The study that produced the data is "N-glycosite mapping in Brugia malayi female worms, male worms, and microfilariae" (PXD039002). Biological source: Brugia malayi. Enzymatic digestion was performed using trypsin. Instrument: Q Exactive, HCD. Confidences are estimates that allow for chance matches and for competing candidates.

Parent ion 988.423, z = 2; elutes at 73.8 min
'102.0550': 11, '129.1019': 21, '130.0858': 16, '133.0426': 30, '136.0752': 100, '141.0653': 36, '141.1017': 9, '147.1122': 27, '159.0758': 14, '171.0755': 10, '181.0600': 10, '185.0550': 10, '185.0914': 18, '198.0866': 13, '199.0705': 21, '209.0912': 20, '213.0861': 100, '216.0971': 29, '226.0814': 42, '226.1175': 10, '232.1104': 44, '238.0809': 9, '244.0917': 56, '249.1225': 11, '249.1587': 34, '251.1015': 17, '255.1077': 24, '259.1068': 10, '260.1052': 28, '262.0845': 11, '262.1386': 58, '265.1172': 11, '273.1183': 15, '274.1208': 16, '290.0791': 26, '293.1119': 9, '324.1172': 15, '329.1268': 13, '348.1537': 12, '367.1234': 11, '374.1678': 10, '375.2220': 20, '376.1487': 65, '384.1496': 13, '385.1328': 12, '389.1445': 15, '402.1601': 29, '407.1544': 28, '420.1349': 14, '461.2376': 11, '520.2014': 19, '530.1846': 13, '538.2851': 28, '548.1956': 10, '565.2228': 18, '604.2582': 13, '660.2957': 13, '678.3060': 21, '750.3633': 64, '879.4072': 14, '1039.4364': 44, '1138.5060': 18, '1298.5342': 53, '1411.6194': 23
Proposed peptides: {"GTNEYIC(+57.02)VC(+57.02)EPDYIDK": "confident, 99%"}
PTMs: carbamidomethylation on C7 and carbamidomethylation on C9
Elemental formula: C84H126N20O31S2
Bonds covered: 13 of 15
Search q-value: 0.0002
Protein: EGF-like domain containing protein (Bma-mup-4, A0A4E9F8X6)
Measured neutral mass: 1974.831 Da
Order not fixed by the main ion series: G1-T2, P11-D12
Matched peaks: immonium E 102.0550, y1-H2O 129.1019, y1-NH3 130.0858, immonium C(cam) 133.0426, immonium Y 136.0752, b2-H2O 141.0653, y1 147.1122, b2 159.0758, internal PD-CO 185.0914, internal TN-H2O 198.0866, internal PD 213.0861, internal TN 216.0971, internal NE-H2O 226.0814, internal C(+57.02)V-CO 232.1104, internal NE 244.0917, b3-H2O 255.1077, internal C(+57.02)V 260.1052, internal C(+57.02)E-CO 262.0845, y2 262.1386, internal EY-CO 265.1172, b3 273.1183, internal IC(+57.02) 274.1208, internal C(+57.02)E 290.0791, internal EY 293.1119, a4 374.1678, y3 375.2220, internal PDY 376.1487, b4-H2O 384.1496, b4-NH3 385.1328, internal VC(+57.02)E 389.1445, b4 402.1601, internal NEY 407.1544, internal C(+57.02)VC(+57.02) 420.1349, y4 538.2851, b5-NH3 548.1956, b5 565.2228, internal PDYID 604.2582, b6-H2O 660.2957, b6 678.3060, y6 750.3633, y7 879.4072, y8 1039.4364, y9 1138.5060, y10 1298.5342, y11 1411.6194